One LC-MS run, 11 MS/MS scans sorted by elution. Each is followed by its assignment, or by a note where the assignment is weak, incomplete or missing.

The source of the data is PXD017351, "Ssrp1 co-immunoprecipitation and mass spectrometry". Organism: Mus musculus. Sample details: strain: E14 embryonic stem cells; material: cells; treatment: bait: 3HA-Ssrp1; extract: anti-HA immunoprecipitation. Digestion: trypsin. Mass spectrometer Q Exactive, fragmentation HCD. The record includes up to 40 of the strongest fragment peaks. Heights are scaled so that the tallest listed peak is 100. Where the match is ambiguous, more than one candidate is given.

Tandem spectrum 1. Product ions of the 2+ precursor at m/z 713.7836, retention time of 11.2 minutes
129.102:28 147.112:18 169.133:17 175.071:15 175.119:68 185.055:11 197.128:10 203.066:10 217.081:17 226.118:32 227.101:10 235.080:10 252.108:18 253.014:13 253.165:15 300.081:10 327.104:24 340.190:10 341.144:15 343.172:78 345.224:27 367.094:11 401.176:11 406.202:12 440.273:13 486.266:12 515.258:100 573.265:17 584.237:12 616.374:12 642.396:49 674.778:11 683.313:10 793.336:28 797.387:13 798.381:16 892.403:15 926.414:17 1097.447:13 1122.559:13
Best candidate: DSDTDVEEESSGR picked at isotope +1
Posterior probability: 0.85
Other candidates: none close
Intensity explained: 20%; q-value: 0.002; From protein: Mediator of DNA damage checkpoint protein 1 (Mdc1, Q5PSV9)
Marked peaks:
129.102 28 n/a
147.112 18 n/a
169.133 17 n/a
175.071 15 a2
175.119 68 y1
185.055 11 b2-H2O
197.128 10 n/a
203.066 10 b2
217.081 17 n/a
226.118 32 n/a
227.101 10 n/a
235.080 10 n/a
252.108 18 n/a
253.014 13 n/a
253.165 15 n/a
300.081 10 b3-H2O
327.104 24 n/a
340.190 10 n/a
341.144 15 n/a
343.172 78 n/a
345.224 27 n/a
367.094 11 n/a
401.176 11 n/a
406.202 12 y4
440.273 13 n/a
486.266 12 n/a
515.258 100 n/a
573.265 17 n/a
584.237 12 n/a
616.374 12 n/a
642.396 49 n/a
674.778 11 n/a
683.313 10 n/a
793.336 28 y7
797.387 13 n/a
798.381 16 n/a
892.403 15 y8
926.414 17 n/a
1097.447 13 n/a
1122.559 13 n/a

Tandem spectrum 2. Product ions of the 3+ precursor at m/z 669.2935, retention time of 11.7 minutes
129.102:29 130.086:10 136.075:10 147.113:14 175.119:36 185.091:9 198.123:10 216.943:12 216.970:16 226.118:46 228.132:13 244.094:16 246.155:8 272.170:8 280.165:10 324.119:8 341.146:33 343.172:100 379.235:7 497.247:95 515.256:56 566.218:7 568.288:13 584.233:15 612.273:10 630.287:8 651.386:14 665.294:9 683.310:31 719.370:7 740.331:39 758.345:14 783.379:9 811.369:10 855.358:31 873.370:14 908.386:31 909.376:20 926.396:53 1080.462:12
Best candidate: no peptide assigned

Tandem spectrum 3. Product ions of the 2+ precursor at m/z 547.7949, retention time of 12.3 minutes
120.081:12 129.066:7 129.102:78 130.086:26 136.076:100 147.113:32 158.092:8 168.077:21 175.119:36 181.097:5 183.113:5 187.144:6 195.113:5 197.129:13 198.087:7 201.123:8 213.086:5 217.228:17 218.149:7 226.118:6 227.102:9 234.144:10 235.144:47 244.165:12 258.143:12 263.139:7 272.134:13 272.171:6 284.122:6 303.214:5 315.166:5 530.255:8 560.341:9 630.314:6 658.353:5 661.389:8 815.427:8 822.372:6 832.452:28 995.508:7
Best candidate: VYGNTGTK(fo)VK
Posterior probability: 0.85
Other candidates: none close
Intensity explained: 59%; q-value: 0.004; From protein: Pre-mRNA 3'-end-processing factor FIP1 (Fip1l1, Q9D824)
Marked peaks:
120.081 12 n/a
129.066 7 n/a
129.102 78 y1-H2O
130.086 26 y1-NH3
136.076 100 Y immonium
147.113 32 y1
158.092 8 n/a
168.077 21 n/a
175.119 36 n/a
181.097 5 n/a
183.113 5 n/a
187.144 6 n/a
195.113 5 n/a
197.129 13 n/a
198.087 7 n/a
201.123 8 n/a
213.086 5 n/a
217.228 17 n/a
218.149 7 n/a
226.118 6 n/a
227.102 9 n/a
234.144 10 n/a
235.144 47 a2
244.165 12 n/a
258.143 12 TK(fo) internal
263.139 7 b2
272.134 13 n/a
272.171 6 n/a
284.122 6 n/a
303.214 5 n/a
315.166 5 GTK(fo) internal
530.255 8 n/a
560.341 9 y5
630.314 6 n/a
658.353 5 n/a
661.389 8 y6
815.427 8 y8-NH3
822.372 6 n/a
832.452 28 y8
995.508 7 y9

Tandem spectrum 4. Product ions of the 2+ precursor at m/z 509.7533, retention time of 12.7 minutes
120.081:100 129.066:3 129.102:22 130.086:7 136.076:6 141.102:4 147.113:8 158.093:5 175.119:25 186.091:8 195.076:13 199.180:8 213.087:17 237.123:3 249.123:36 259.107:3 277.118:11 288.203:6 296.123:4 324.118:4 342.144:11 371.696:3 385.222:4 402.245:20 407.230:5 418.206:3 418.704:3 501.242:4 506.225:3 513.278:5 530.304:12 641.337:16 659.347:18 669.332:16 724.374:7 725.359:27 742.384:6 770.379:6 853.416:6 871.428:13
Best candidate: (ac)-GLM(ox)GEANIR
Posterior probability: 0.55
Other candidates: (ac)-GLM(ox)EGANIR, 0.30
The order of two neighbouring residues is in doubt.
Marked peaks, taking the likeliest candidate:
120.081 100 n/a
129.066 3 n/a
129.102 22 n/a
130.086 7 n/a
136.076 6 n/a
141.102 4 n/a
147.113 8 n/a
158.093 5 y1-NH3
175.119 25 y1
186.091 8 n/a
195.076 13 n/a
199.180 8 n/a
213.087 17 n/a
237.123 3 n/a
249.123 36 n/a
259.107 3 n/a
277.118 11 n/a
288.203 6 y2
296.123 4 n/a
324.118 4 n/a
342.144 11 b3-H2O
371.696 3 n/a
385.222 4 y3-NH3
402.245 20 y3
407.230 5 n/a
418.206 3 n/a
418.704 3 n/a
501.242 4 p-NH3++
506.225 3 n/a
513.278 5 n/a
530.304 12 n/a
641.337 16 y6-H2O
659.347 18 y6
669.332 16 n/a
724.374 7 n/a
725.359 27 n/a
742.384 6 y7-CH4SO
770.379 6 n/a
853.416 6 n/a
871.428 13 n/a

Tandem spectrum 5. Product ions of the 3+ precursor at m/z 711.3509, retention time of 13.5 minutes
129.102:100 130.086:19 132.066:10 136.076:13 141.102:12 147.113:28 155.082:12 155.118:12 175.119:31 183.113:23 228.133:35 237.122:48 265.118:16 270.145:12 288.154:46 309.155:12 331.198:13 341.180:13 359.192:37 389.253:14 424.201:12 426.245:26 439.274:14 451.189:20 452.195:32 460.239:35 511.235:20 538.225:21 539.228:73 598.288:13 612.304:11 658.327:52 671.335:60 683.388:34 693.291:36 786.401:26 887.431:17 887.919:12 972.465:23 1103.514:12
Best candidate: TK(cm)APGPGPEGSSSLHPNPTDK
Posterior probability: 0.40
Other candidates: none close
Marked peaks:
129.102 100 y1-H2O
130.086 19 y1-NH3
132.066 10 n/a
136.076 13 n/a
141.102 12 n/a
147.113 28 y1
155.082 12 n/a
155.118 12 n/a
175.119 31 n/a
183.113 23 n/a
228.133 35 n/a
237.122 48 n/a
265.118 16 n/a
270.145 12 b2-H2O
288.154 46 b2
309.155 12 PNP internal
331.198 13 a3
341.180 13 b3-H2O
359.192 37 b3
389.253 14 n/a
424.201 12 n/a
426.245 26 n/a
439.274 14 n/a
451.189 20 n/a
452.195 32 n/a
460.239 35 y4
511.235 20 n/a
538.225 21 n/a
539.228 73 n/a
598.288 13 n/a
612.304 11 n/a
658.327 52 n/a
671.335 60 y6
683.388 34 n/a
693.291 36 n/a
786.401 26 n/a
887.431 17 y18++
887.919 12 n/a
972.465 23 n/a
1103.514 12 n/a

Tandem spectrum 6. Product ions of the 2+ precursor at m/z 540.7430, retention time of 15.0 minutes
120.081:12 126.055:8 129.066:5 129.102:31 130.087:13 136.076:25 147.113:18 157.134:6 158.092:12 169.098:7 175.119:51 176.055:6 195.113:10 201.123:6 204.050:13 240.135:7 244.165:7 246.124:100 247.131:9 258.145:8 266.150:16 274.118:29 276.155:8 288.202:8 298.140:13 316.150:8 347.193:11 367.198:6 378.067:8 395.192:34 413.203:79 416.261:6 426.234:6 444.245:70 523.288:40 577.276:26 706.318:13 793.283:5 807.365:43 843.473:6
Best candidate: none found

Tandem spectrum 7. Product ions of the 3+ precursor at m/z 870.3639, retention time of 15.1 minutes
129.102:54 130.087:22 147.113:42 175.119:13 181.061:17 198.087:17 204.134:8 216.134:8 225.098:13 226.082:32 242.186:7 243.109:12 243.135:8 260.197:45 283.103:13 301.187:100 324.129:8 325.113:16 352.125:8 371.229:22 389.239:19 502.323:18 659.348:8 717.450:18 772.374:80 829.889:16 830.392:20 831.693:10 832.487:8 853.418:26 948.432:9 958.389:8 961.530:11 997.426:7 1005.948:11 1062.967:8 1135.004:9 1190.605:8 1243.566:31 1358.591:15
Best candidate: QNGSNDS(ph)DRYSDNDEDSKIELK
Posterior probability: 0.50
Other candidates: QNGSNDSDRYS(ph)DNDEDSKIELK, 0.45
The site of the modification is ambiguous.
From protein: Lamina-associated polypeptide 2, isoforms beta/delta/epsilon/gamma (Tmpo, Q61029)
Marked peaks, taking the likeliest candidate:
129.102 54 y1-H2O
130.087 22 y1-NH3
147.113 42 y1
175.119 13 n/a
181.061 17 n/a
198.087 17 n/a
204.134 8 n/a
216.134 8 SK internal
225.098 13 b2-H2O
226.082 32 b2-NH3
242.186 7 y2-H2O
243.109 12 b2
243.135 8 IE internal
260.197 45 y2
283.103 13 b3-NH3
301.187 100 n/a
324.129 8 n/a
325.113 16 n/a
352.125 8 n/a
371.229 22 y3-H2O
389.239 19 y3
502.323 18 y4
659.348 8 n/a
717.450 18 y6
772.374 80 n/a
829.889 16 n/a
830.392 20 n/a
831.693 10 n/a
832.487 8 n/a
853.418 26 n/a
948.432 9 y16-H3PO4++
958.389 8 n/a
961.530 11 y8
997.426 7 y16++
1005.948 11 y17-H3PO4++
1062.967 8 y18-H3PO4++
1135.004 9 y20-H3PO4++
1190.605 8 n/a
1243.566 31 n/a
1358.591 15 n/a

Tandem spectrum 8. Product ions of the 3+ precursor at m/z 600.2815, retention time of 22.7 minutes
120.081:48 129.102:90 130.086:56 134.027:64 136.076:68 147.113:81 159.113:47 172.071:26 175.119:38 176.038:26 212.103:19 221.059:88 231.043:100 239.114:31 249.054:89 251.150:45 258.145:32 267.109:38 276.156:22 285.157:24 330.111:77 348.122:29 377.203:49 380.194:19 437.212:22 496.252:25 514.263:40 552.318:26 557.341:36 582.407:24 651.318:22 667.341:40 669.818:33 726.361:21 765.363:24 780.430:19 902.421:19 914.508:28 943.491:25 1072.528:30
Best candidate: C[+58.0055]SVLHEGLHNHHTEK
Posterior probability: 0.90
Other candidates: none close
Marked peaks:
120.081 48 n/a
129.102 90 y1-H2O
130.086 56 y1-NH3
134.027 64 a1
136.076 68 n/a
147.113 81 y1
159.113 47 n/a
172.071 26 n/a
175.119 38 n/a
176.038 26 n/a
212.103 19 n/a
221.059 88 a2
231.043 100 b2-H2O
239.114 31 HT internal
249.054 89 b2
251.150 45 LH internal
258.145 32 y2-H2O
267.109 38 HE internal
276.156 22 y2
285.157 24 n/a
330.111 77 b3-H2O
348.122 29 b3
377.203 49 y3
380.194 19 LHE internal
437.212 22 LHEG internal
496.252 25 y4-H2O
514.263 40 y4
552.318 26 n/a
557.341 36 n/a
582.407 24 n/a
651.318 22 y5
667.341 40 n/a
669.818 33 y11++
726.361 21 y12++
765.363 24 y6
780.430 19 n/a
902.421 19 y7
914.508 28 n/a
943.491 25 n/a
1072.528 30 y9

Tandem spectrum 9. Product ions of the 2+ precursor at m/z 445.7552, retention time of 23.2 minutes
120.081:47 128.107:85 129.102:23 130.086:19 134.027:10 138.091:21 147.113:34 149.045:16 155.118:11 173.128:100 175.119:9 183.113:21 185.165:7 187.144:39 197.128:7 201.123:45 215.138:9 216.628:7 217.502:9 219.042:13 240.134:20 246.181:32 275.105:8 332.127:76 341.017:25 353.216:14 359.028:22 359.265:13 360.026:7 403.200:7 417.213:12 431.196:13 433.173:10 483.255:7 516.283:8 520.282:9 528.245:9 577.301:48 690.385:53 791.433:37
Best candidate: VTLGC[+58.0055]LVK
Posterior probability: 0.90
Other candidates: none close
Marked peaks:
120.081 47 n/a
128.107 85 n/a
129.102 23 y1-H2O
130.086 19 y1-NH3
134.027 10 n/a
138.091 21 n/a
147.113 34 y1
149.045 16 n/a
155.118 11 n/a
173.128 100 a2
175.119 9 n/a
183.113 21 b2-H2O
185.165 7 n/a
187.144 39 TL-CO internal
197.128 7 TL-H2O internal
201.123 45 b2
215.138 9 TL internal
216.628 7 n/a
217.502 9 n/a
219.042 13 GC[+58.0055] internal
240.134 20 n/a
246.181 32 y2
275.105 8 C[+58.0055]L internal
332.127 76 LGC[+58.0055] internal
341.017 25 n/a
353.216 14 b4-H2O
359.028 22 n/a
359.265 13 y3
360.026 7 n/a
403.200 7 n/a
417.213 12 n/a
431.196 13 GC[+58.0055]LV internal
433.173 10 TLGC[+58.0055] internal
483.255 7 n/a
516.283 8 n/a
520.282 9 y4
528.245 9 n/a
577.301 48 y5
690.385 53 y6
791.433 37 y7

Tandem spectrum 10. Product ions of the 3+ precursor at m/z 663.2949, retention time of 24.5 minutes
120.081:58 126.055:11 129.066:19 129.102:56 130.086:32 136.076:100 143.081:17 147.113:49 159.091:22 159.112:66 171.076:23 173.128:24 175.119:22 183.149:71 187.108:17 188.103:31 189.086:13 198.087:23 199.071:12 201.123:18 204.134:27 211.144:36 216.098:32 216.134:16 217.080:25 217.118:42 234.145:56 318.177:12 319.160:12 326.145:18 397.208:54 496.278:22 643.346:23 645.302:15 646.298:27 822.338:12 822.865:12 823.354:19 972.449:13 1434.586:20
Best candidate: NTQPIMDTDGSYFVYSK plus a sodium ion in place of a proton (+21.982 Da), site not determined
Posterior probability: 0.90
Other candidates: none close
Marked peaks:
120.081 58 F immonium
126.055 11 n/a
129.066 19 n/a
129.102 56 y1-H2O
130.086 32 y1-NH3
136.076 100 Y immonium
143.081 17 n/a
147.113 49 y1
159.091 22 n/a
159.112 66 n/a
171.076 23 n/a
173.128 24 n/a
175.119 22 n/a
183.149 71 PI-CO internal
187.108 17 n/a
188.103 31 a2
189.086 13 n/a
198.087 23 b2-H2O
199.071 12 b2-NH3
201.123 18 n/a
204.134 27 n/a
211.144 36 PI internal
216.098 32 b2
216.134 16 y2-H2O
217.080 25 n/a
217.118 42 y2-NH3
234.145 56 y2
318.177 12 n/a
319.160 12 n/a
326.145 18 b3-H2O
397.208 54 y3
496.278 22 y4
643.346 23 y5
645.302 15 n/a
646.298 27 n/a
822.338 12 b7
822.865 12 y14++
823.354 19 n/a
972.449 13 n/a
1434.586 20 y12

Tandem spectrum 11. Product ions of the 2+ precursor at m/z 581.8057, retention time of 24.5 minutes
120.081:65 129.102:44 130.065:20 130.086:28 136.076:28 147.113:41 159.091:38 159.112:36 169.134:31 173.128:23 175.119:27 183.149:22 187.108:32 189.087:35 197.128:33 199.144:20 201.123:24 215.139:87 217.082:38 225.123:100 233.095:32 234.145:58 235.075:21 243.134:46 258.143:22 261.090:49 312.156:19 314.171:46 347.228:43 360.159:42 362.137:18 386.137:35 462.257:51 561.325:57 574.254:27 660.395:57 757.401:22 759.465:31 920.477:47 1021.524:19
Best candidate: [+42.0106]-VTC[+58.0055]VVVDISK
Posterior probability: 0.40
Other candidates: none close
Marked peaks:
120.081 65 n/a
129.102 44 y1-H2O
130.065 20 n/a
130.086 28 y1-NH3
136.076 28 n/a
147.113 41 y1
159.091 38 n/a
159.112 36 n/a
169.134 31 n/a
173.128 23 IS-CO internal
175.119 27 n/a
183.149 22 n/a
187.108 32 n/a
189.087 35 n/a
197.128 33 n/a
199.144 20 VV internal
201.123 24 IS internal
215.139 87 a2
217.082 38 n/a
225.123 100 b2-H2O
233.095 32 C[+58.0055]V-CO internal
234.145 58 y2
235.075 21 n/a
243.134 46 b2
258.143 22 n/a
261.090 49 C[+58.0055]V internal
312.156 19 n/a
314.171 46 VVD internal
347.228 43 y3
360.159 42 C[+58.0055]VV internal
362.137 18 TC[+58.0055]V internal
386.137 35 b3-H2O
462.257 51 y4
561.325 57 y5
574.254 27 n/a
660.395 57 y6
757.401 22 n/a
759.465 31 y7
920.477 47 y8
1021.524 19 y9